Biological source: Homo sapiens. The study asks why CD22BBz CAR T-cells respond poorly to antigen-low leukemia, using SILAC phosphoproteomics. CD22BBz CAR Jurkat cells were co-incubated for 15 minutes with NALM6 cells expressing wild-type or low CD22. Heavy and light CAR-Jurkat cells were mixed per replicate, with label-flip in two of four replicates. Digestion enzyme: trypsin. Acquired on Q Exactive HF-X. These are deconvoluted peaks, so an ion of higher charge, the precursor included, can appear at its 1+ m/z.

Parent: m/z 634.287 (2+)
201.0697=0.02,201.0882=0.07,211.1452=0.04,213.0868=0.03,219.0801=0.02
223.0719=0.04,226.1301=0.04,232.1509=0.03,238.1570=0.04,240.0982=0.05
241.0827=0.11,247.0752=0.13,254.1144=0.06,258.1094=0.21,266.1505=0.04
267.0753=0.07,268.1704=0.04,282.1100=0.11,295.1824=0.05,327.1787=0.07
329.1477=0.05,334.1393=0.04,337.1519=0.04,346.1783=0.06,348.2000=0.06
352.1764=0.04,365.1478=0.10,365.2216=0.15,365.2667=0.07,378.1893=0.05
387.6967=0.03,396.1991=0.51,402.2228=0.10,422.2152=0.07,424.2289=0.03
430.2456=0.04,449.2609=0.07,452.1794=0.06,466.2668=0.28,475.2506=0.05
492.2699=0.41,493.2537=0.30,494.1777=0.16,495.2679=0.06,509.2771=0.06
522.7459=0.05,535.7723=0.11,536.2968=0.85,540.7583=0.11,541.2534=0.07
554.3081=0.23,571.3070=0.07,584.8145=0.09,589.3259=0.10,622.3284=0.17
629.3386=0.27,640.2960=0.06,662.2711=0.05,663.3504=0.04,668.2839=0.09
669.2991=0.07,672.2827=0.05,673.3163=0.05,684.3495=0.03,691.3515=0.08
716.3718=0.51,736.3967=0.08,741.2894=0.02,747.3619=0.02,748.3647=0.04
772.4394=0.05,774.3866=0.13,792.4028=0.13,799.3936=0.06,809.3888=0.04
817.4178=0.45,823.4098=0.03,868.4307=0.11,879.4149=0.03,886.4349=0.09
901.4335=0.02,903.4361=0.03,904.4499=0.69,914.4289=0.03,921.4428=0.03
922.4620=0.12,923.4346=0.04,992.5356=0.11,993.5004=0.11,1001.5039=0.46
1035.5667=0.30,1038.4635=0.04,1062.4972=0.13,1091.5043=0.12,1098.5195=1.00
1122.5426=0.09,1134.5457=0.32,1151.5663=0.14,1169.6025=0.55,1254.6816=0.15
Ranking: {"VS[Phospho]PSTSYTPSR[Label:13C(6)]": "high, 99%"}
Molecular formula: C44[13C]6H81N14O22P
Theoretical neutral mass: 1266.5589 Da
Intensity explained: 25%
Cleavages seen: 8 of 10
Peak assignments: 266.1505 is b3-H3PO4, 267.0753 is b2, 268.1704 is y2, 348.2000 is y3-NH3, 365.2216 is y3, 466.2668 is y4, 535.7723 is y10-H3PO4++, 629.3386 is y5, 716.3718 is y6, 817.4178 is y7, 886.4349 is y8-H2O, 904.4499 is y8, 1001.5039 is y9